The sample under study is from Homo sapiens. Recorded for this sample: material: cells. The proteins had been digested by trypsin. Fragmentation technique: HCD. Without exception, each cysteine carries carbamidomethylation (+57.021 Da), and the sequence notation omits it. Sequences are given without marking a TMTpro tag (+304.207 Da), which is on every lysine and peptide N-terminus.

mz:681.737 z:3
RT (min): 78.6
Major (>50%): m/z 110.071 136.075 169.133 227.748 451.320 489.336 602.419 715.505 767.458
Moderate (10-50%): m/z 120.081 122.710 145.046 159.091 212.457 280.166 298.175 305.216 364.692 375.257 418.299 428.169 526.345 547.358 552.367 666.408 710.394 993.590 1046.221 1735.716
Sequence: IAIIYDSPVTNTK - 99%
Modifications: only the fixed ones; Calculated mass: 2042.1909 Da; Share of listed intensity explained: 57%; Bonds covered: 9 of 12; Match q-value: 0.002; Species: Homo sapiens; Precursor neutral mass: 2042.189 Da; Stretches of unproven order: Y5-D6, S7-V9
Assigned peaks: 715.51 = b4, 602.42 = b3, 136.08 = immonium Y, 451.32 = y1, 489.34 = b2, 767.46 = y4, 666.41 = y3, 552.37 = y2, 418.30 = b1, 993.59 = b6, 280.17 = int. PVT-H2O, 305.22 = tag ion, 298.18 = int. PVT